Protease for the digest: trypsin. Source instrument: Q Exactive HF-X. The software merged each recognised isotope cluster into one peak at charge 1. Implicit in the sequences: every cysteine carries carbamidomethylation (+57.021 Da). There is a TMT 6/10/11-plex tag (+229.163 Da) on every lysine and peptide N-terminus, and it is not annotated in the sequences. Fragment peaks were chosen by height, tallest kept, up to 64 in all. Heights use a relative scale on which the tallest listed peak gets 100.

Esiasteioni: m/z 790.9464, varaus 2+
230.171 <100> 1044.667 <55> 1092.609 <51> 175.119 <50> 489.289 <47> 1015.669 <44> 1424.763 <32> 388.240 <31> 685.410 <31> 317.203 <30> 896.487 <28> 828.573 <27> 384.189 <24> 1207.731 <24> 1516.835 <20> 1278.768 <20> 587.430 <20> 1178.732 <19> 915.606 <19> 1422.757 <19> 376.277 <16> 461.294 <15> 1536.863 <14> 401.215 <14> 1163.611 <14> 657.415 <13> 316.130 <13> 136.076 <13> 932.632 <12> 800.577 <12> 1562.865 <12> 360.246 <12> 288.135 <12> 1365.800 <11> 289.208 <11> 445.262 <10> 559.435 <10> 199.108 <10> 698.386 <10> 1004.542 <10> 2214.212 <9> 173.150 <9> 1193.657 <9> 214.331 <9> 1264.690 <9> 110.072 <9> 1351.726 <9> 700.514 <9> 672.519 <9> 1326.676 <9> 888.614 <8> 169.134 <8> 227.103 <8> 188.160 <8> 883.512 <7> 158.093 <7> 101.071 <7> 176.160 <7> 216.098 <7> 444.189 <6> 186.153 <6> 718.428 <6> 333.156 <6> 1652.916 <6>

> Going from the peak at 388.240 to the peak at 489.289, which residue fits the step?
Measured gap 101.049 versus residue mass 101.048: a match to threonine (T).

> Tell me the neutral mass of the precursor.
The expression (m/z − 1.00728) × 2 evaluates to 1579.878 Da.

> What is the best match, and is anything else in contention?
  SATPVPTPSLPER (confidence 0.99)

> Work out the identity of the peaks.
175.119	y1
401.215	y3
698.386	y6
896.487	y8
1092.609	y10
1193.657	y11
1264.690	y12
317.203	b1
388.240	b2
489.289	b3
685.410	b5
883.512	b7
158.093	y1-NH3
384.189	y3-NH3
289.208	a1
360.246	a2
461.294	a3
657.415	a5
230.171	tag ion